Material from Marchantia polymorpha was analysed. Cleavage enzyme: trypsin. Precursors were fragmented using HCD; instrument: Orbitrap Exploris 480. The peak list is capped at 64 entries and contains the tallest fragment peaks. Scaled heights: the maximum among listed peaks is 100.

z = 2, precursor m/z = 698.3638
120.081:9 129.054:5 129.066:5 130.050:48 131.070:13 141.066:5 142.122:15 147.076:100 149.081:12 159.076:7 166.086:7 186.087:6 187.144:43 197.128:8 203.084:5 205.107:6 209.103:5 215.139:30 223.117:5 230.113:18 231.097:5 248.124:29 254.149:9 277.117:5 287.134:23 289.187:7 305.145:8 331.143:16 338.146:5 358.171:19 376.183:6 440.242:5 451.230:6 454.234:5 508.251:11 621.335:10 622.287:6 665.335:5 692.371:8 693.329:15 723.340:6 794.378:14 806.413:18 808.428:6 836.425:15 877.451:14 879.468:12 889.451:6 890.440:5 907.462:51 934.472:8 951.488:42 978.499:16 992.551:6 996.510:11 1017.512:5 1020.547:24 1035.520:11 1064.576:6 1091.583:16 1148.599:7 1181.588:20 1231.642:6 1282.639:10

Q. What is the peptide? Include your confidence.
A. ITGQGLEHAIAGTQ 99%

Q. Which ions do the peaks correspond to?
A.
m/z 129.07: y1-18
m/z 130.05: y1-17
m/z 141.07: int. TG-18
m/z 147.08: y1
m/z 159.08: int. TG
m/z 186.09: int. GQ
m/z 187.14: a2
m/z 197.13: b2-18
m/z 209.10: int. HA
m/z 215.14: b2
m/z 230.11: y2-18
m/z 231.10: y2-17
m/z 248.12: y2
m/z 254.15: b3-18
m/z 287.13: y3-18
m/z 305.15: y3
m/z 338.15: int. EHA
m/z 358.17: y4-18
m/z 376.18: y4
m/z 451.23: int. LEHA
m/z 454.23: b9(2+)
m/z 808.43: a8
m/z 836.43: b8
m/z 879.47: a9
m/z 889.45: b9-18
m/z 890.44: b9-17
m/z 907.46: b9
m/z 978.50: y10-18
m/z 992.55: a10
m/z 996.51: y10
m/z 1020.55: b10
m/z 1091.58: b11
m/z 1148.60: b12
m/z 1181.59: y12
m/z 1231.64: b13-18
m/z 1282.64: y13

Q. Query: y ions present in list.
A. y1, y2, y3, y4, y10, y12 and y13.